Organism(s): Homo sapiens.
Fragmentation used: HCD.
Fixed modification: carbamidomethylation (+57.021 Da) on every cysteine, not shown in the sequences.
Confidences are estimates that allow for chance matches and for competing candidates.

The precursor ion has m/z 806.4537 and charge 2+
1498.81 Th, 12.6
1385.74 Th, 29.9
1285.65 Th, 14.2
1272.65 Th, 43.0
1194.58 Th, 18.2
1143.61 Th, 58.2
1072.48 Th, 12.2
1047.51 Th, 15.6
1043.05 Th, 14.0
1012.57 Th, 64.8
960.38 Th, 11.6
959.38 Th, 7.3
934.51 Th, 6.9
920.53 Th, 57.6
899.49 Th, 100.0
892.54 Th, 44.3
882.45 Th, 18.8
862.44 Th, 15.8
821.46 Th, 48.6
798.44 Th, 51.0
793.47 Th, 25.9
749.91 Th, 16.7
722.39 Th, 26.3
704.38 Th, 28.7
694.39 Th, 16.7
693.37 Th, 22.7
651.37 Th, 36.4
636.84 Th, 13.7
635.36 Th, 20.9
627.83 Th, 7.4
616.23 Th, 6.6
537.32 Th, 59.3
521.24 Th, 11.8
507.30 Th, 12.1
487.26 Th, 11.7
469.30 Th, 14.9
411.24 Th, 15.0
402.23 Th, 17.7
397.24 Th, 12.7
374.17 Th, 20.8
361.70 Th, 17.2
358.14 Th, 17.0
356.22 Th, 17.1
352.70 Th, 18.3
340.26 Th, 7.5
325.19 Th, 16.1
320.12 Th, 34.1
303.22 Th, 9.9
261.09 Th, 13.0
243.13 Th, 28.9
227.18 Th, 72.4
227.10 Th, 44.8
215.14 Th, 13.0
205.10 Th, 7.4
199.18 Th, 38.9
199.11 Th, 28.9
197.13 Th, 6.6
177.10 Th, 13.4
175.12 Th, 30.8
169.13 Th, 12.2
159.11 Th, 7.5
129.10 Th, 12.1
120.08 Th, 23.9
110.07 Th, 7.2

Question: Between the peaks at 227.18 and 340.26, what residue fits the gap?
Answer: The spacing comes out at 113.08. That corresponds to leucine or isoleucine (L/I), residue mass 113.08.

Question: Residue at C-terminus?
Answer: R, arginine.

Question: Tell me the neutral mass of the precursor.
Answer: 1610.893 Da = 2 × (m/z − 1.00728).

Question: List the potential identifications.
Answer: LLLEMLTFNPHKR
Match probability: 0.99

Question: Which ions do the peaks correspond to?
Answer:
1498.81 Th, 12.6 [y12]
1385.74 Th, 29.9 [y11]
1285.65 Th, 14.2 [unknown]
1272.65 Th, 43.0 [y10]
1194.58 Th, 18.2 [unknown]
1143.61 Th, 58.2 [y9]
1072.48 Th, 12.2 [unknown]
1047.51 Th, 15.6 [unknown]
1043.05 Th, 14.0 [unknown]
1012.57 Th, 64.8 [y8]
960.38 Th, 11.6 [unknown]
959.38 Th, 7.3 [unknown]
934.51 Th, 6.9 [unknown]
920.53 Th, 57.6 [unknown]
899.49 Th, 100.0 [y7]
892.54 Th, 44.3 [unknown]
882.45 Th, 18.8 [y7-17]
862.44 Th, 15.8 [unknown]
821.46 Th, 48.6 [unknown]
798.44 Th, 51.0 [y6]
793.47 Th, 25.9 [unknown]
749.91 Th, 16.7 [y12^2]
722.39 Th, 26.3 [unknown]
704.38 Th, 28.7 [unknown]
694.39 Th, 16.7 [unknown]
693.37 Th, 22.7 [y11^2]
651.37 Th, 36.4 [y5]
636.84 Th, 13.7 [y10^2]
635.36 Th, 20.9 [unknown]
627.83 Th, 7.4 [y10-18^2]
616.23 Th, 6.6 [unknown]
537.32 Th, 59.3 [y4]
521.24 Th, 11.8 [unknown]
507.30 Th, 12.1 [unknown]
487.26 Th, 11.7 [int. LLEM]
469.30 Th, 14.9 [b4]
411.24 Th, 15.0 [unknown]
402.23 Th, 17.7 [unknown]
397.24 Th, 12.7 [unknown]
374.17 Th, 20.8 [int. LEM]
361.70 Th, 17.2 [unknown]
358.14 Th, 17.0 [unknown]
356.22 Th, 17.1 [int. LLE]
352.70 Th, 18.3 [unknown]
340.26 Th, 7.5 [b3]
325.19 Th, 16.1 [unknown]
320.12 Th, 34.1 [unknown]
303.22 Th, 9.9 [y2]
261.09 Th, 13.0 [int. EM]
243.13 Th, 28.9 [int. LE]
227.18 Th, 72.4 [b2]
227.10 Th, 44.8 [unknown]
215.14 Th, 13.0 [int. LT]
205.10 Th, 7.4 [unknown]
199.18 Th, 38.9 [a2]
199.11 Th, 28.9 [unknown]
197.13 Th, 6.6 [int. LT-18]
177.10 Th, 13.4 [unknown]
175.12 Th, 30.8 [y1]
169.13 Th, 12.2 [unknown]
159.11 Th, 7.5 [unknown]
129.10 Th, 12.1 [unknown]
120.08 Th, 23.9 [F immonium]
110.07 Th, 7.2 [H immonium]

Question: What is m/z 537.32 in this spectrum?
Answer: Ion: y4. m/z: 537.32. Corresponds to the last 4 residues (PHKR), charge 1+.